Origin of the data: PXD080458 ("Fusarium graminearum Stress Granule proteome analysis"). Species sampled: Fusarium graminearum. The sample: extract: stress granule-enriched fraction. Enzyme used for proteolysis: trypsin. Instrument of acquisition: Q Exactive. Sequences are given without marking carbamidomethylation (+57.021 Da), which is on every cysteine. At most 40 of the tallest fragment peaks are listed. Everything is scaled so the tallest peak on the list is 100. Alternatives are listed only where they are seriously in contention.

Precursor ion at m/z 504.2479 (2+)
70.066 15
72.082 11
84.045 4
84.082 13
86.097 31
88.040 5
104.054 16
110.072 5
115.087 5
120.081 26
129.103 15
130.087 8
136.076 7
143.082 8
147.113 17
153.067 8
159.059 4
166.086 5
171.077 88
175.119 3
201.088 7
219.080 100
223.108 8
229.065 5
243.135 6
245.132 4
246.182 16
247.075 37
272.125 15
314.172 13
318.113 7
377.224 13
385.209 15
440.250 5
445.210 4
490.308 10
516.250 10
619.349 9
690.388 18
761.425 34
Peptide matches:
* DMAAELMVK (near certain)
Molecular formula: C42H74N10O14S2
Calculated mass: 1006.4827 Da
Mass error: -1.5 ppm
Explained intensity: 71%
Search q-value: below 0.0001
From protein: Importin N-terminal domain-containing protein (FUG_LOCUS511625, A0A2H3HRP9)
Species: Gibberella zeae
Measured neutral mass: 1006.481 Da
Order taken from the database: D1-M2
Assignments:
- 72.082: imm. V
- 84.045: imm. E-H2O
- 84.082: imm. K-NH3
- 86.097: imm. L/I
- 88.040: a1
- 104.054: imm. M
- 115.087: internal-AA-CO
- 129.103: y1-H2O
- 130.087: y1-NH3
- 143.082: internal-AA
- 147.113: y1
- 201.088: internal-AE
- 219.080: a2
- 229.065: b2-H2O
- 243.135: internal-EL
- 245.132: internal-LM
- 246.182: y2
- 247.075: b2
- 272.125: internal-AAE
- 314.172: internal-AEL
- 318.113: b3
- 377.224: y3
- 385.209: internal-AAEL
- 445.210: internal-AELM
- 490.308: y4
- 619.349: y5
- 690.388: y6
- 761.425: y7